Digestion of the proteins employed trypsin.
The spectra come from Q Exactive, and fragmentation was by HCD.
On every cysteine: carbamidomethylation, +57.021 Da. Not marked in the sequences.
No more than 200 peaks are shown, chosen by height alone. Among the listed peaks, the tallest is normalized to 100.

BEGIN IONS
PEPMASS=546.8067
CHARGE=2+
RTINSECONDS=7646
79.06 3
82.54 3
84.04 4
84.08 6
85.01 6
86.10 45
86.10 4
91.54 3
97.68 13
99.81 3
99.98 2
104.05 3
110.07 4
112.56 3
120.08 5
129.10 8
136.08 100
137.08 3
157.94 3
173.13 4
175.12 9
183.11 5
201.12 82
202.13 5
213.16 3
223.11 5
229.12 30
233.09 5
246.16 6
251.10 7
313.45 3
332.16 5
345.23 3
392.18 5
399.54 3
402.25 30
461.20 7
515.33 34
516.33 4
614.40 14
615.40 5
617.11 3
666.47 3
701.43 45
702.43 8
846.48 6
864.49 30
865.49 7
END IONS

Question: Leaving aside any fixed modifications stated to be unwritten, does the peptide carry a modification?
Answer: No, none.

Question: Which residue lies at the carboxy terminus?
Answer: Arginine (R).

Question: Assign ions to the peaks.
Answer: 86.10 [immonium L/I] | 136.08 [immonium Y] | 137.08 [immonium Y M+1] | 175.12 [y1] | 201.12 [a2] | 202.13 [a2 M+1] | 213.16 [internal-VL] | 223.11 [internal-YS-CO] | 229.12 [b2] | 233.09 [internal-YS-H2O] | 246.16 [y2] | 251.10 [internal-YS] | 345.23 [y3] | 392.18 [b3] | 402.25 [y4] | 461.20 [b4-H2O] | 515.33 [y5] | 516.33 [y5 M+1] | 614.40 [y6] | 615.40 [y6 M+1] | 701.43 [y7] | 702.43 [y7 M+1] | 846.48 [y8-H2O] | 864.49 [y8] | 865.49 [y8 M+1]

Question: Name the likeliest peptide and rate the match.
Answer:
#1 DLYSVLGVAR 99%